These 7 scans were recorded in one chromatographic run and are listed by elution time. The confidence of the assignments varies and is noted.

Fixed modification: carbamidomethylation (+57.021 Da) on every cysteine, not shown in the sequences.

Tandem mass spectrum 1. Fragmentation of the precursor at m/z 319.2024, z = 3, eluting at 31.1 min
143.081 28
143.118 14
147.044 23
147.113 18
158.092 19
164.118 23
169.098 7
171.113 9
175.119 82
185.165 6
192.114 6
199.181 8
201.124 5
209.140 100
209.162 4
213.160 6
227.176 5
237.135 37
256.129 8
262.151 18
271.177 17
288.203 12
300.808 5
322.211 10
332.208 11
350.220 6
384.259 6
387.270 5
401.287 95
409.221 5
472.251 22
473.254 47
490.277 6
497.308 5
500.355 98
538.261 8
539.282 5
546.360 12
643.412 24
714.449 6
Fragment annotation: 147.113 [y(1) +K], 546.360 [y(5)], 643.412 [y(6) +P], 322.211 [y(6)^2+], 714.449 [y(7) +A], 171.113 [b(2) +VA], 143.118 [a(2)]
Sequence: VAAAPGTLKK
Confidence: 90%
Runners-up: QLAEILLR, probability 5%

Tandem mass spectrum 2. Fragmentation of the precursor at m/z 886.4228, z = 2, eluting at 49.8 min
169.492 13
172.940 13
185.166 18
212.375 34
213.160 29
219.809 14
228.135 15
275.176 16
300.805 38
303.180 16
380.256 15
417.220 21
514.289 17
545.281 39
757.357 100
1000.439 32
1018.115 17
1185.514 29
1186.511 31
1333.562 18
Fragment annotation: 303.180 [y(2) +QR], 417.220 [y(4) +GG], 545.281 [y(5) +Q], 757.357 [y(7) +PD], 1000.439 [y(9) +NE], 1185.514 [y(11) +GQ], 213.160 [b(2) +LV], 185.166 [a(2)], 228.135 [internal-VAG], 1186.511 [y(11) isotope]
Sequence: LVAGVM[+15.9949]GQNEPDQGGQR
Confidence: 90%

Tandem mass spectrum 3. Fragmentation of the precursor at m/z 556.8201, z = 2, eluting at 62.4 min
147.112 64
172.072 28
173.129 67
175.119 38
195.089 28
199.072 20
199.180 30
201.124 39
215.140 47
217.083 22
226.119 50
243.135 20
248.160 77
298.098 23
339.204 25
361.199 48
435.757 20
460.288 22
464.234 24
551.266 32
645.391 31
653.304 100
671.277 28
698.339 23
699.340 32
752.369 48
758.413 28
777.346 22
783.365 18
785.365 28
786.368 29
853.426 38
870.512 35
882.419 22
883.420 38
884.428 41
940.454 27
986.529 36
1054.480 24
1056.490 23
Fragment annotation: 147.112 [y(1) +K], 645.391 [y(6)], 870.512 [y(8) +PQ], 435.757 [y(8)^2+], 243.135 [b(2) +LE], 215.140 [a(2)]
Sequence: LEPQIVTANK
Confidence: 90%
Likely also present: ISLCHGNPSFSSETK (3+), giving 201.124 [b(2)], 248.160 [y(2)], 464.234 [y(4)], 551.266 [y(5)], 698.339 [y(6)], 785.365 [y(7)], 882.419 [y(8)]

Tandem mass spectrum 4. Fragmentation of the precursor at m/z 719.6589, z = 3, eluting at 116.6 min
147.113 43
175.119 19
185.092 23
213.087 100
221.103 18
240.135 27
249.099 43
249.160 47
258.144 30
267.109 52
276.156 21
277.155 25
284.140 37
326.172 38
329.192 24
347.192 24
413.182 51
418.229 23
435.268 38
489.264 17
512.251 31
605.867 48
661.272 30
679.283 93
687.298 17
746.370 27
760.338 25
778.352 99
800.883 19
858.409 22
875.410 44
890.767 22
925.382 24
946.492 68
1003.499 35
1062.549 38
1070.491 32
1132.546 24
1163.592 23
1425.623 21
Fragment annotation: 147.113 [y(1) +K], 946.492 [y(8)]
Sequence: NNPCTNYSM[+15.9949]LPETMIDLK
Confidence: 60%

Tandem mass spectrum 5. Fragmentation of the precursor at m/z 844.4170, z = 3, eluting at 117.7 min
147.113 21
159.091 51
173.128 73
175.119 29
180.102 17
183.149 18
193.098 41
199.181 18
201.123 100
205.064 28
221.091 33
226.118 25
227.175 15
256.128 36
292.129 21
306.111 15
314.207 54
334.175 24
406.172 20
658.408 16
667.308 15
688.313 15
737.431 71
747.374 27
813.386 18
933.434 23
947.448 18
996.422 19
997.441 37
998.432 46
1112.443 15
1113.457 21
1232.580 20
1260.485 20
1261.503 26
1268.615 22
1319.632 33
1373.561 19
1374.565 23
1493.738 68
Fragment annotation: 147.113 [y(1) +K], 737.431 [y(6)], 1268.615 [y(10)], 1493.738 [y(12) +PQ], 747.374 [y(12)^2+], 221.091 [b(2) +GY], 334.175 [b(3) +I], 193.098 [a(2)], 292.129 [internal-YGA], 406.172 [internal-NYGA], 159.091 [imm(W)]
Sequence: GYIWNYGALPQTWEDPHLKDK
Confidence: 90%

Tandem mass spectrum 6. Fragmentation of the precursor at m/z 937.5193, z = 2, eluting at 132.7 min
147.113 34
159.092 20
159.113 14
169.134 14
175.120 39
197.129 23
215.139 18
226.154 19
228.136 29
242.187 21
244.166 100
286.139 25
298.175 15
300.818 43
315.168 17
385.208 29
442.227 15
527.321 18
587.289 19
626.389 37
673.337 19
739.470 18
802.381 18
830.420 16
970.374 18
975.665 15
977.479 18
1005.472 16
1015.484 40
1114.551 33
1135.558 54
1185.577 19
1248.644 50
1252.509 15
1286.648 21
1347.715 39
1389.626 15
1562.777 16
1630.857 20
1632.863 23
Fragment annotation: 147.113 [y(1) +K], 244.166 [y(2) +P], 830.420 [y(8)], 977.479 [y(9) +F], 1135.558 [y(11) +SA], 1248.644 [y(12) +I], 1347.715 [y(13) +V], 1632.863 [y(16) +ADV], 242.187 [b(2) +LK], 527.321 [b(5) +ADV], 626.389 [b(6) +V], 739.470 [b(7) +I], 1630.857 [b(16)], 226.154 [y(2)-H2O], 286.139 [internal-ADV], 315.168 [internal-KAD], 385.208 [internal-ADVV]
Sequence: LKADVVISAFGSVLDDPK
Confidence: 90%
Likely also present: NPDGDDDQLIQVTITAVNVENAGQQR (3+), giving 175.120 [y(1)], 673.337 [y(6)], 802.381 [y(7)], 970.374 [b(9)], 1015.484 [y(9)], 1286.648 [y(12)]

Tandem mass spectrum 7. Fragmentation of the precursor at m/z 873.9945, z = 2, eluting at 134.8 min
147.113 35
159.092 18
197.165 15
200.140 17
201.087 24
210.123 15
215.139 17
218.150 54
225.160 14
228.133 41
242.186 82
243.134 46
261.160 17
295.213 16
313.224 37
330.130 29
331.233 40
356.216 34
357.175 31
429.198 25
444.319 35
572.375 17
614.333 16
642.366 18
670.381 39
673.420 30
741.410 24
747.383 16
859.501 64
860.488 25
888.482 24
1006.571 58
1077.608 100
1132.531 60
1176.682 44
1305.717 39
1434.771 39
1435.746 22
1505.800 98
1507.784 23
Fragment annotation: 147.113 [y(1) +K], 218.150 [y(2) +A], 331.233 [y(3) +L], 444.319 [y(4) +L], 572.375 [y(5) +Q], 673.420 [y(6) +T], 859.501 [y(7) +W], 1006.571 [y(8) +F], 1077.608 [y(9) +A], 1176.682 [y(10) +V], 1305.717 [y(11) +E], 1434.771 [y(12) +E], 1505.800 [y(13) +A], 242.186 [b(2) +LK], 313.224 [b(3) +A], 670.381 [b(6) +EEV], 741.410 [b(7) +A], 888.482 [b(8) +F], 200.140 [y(2)-H2O], 225.160 [b(2)-NH3], 295.213 [b(3)-H2O], 860.488 [a(8)], 201.087 [internal-AE], 330.130 [internal-AEE], 429.198 [internal-AEEV], 159.092 [imm(W)]
Sequence: LKAEEVAFWTQLLAK
Confidence: 99%

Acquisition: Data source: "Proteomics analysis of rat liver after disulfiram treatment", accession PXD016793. The analysed material came from Rattus norvegicus. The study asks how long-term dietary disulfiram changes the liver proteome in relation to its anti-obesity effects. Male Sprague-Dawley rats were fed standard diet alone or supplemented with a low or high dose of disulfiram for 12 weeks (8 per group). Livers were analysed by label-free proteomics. Sample conditions: strain: Sprague-Dawley; material: liver; treatment: none (standard diet alone); dose: 0 mg/kg body weight; medium: standard diet; time: 12 weeks. The protease used was trypsin. The spectra come from Q Exactive, and fragmentation was by HCD.